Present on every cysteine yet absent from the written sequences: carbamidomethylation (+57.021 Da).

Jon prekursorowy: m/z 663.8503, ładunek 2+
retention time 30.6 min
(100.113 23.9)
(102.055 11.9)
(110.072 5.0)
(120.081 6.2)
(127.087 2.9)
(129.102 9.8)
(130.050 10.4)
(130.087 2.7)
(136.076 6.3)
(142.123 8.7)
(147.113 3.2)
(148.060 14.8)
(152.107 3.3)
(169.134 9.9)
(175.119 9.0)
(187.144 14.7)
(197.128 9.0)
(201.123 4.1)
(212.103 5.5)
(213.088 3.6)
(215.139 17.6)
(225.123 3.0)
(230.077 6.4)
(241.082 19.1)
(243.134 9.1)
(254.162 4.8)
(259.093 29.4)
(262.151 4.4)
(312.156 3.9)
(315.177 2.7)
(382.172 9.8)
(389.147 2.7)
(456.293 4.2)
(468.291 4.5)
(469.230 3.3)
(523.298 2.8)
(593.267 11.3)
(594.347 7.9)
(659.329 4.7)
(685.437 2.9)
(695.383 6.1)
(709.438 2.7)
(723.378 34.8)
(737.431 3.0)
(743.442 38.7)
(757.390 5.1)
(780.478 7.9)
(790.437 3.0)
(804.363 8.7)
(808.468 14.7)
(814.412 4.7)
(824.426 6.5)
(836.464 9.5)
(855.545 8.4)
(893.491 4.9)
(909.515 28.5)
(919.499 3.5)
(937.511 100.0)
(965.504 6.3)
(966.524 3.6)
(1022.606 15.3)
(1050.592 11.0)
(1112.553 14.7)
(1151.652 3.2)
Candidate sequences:
  LTPRPTAAELEE, probability 0.99
Formula: C57H95N15O21
Precursor error: +2.5 ppm
Source protein: Extended synaptotagmin-1 (Esyt1, Q3U7R1)
Organism: Mus musculus
Specificity: one end was not made by the enzyme
Peak assignments:
(100.113 23.9) ?
(102.055 11.9) immonium E
(110.072 5.0) ?
(120.081 6.2) ?
(127.087 2.9) ?
(129.102 9.8) ?
(130.050 10.4) y1-18
(130.087 2.7) ?
(136.076 6.3) ?
(142.123 8.7) ?
(147.113 3.2) ?
(148.060 14.8) y1
(152.107 3.3) ?
(169.134 9.9) ?
(175.119 9.0) ?
(187.144 14.7) a2
(197.128 9.0) b2-18
(201.123 4.1) ?
(212.103 5.5) ?
(213.088 3.6) ?
(215.139 17.6) b2
(225.123 3.0) ?
(230.077 6.4) ?
(241.082 19.1) ?
(243.134 9.1) ?
(254.162 4.8) ?
(259.093 29.4) y2-18
(262.151 4.4) ?
(312.156 3.9) ?
(315.177 2.7) ?
(382.172 9.8) ?
(389.147 2.7) ?
(456.293 4.2) ?
(468.291 4.5) b4
(469.230 3.3) ?
(523.298 2.8) int(PRPTA)
(593.267 11.3) ?
(594.347 7.9) ?
(659.329 4.7) ?
(685.437 2.9) ?
(695.383 6.1) ?
(709.438 2.7) a7
(723.378 34.8) ?
(737.431 3.0) b7
(743.442 38.7) ?
(757.390 5.1) ?
(780.478 7.9) a8
(790.437 3.0) ?
(804.363 8.7) ?
(808.468 14.7) b8
(814.412 4.7) ?
(824.426 6.5) ?
(836.464 9.5) ?
(855.545 8.4) ?
(893.491 4.9) ?
(909.515 28.5) a9
(919.499 3.5) b9-18
(937.511 100.0) b9
(965.504 6.3) ?
(966.524 3.6) ?
(1022.606 15.3) a10
(1050.592 11.0) b10
(1112.553 14.7) y10
(1151.652 3.2) ?

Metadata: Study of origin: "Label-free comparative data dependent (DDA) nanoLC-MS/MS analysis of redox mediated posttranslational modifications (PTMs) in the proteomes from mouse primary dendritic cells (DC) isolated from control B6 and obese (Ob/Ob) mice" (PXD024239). Organism(s): Mus musculus. Enzymatic digestion was performed using trypsin. For these measurements the instrument was Q Exactive HF.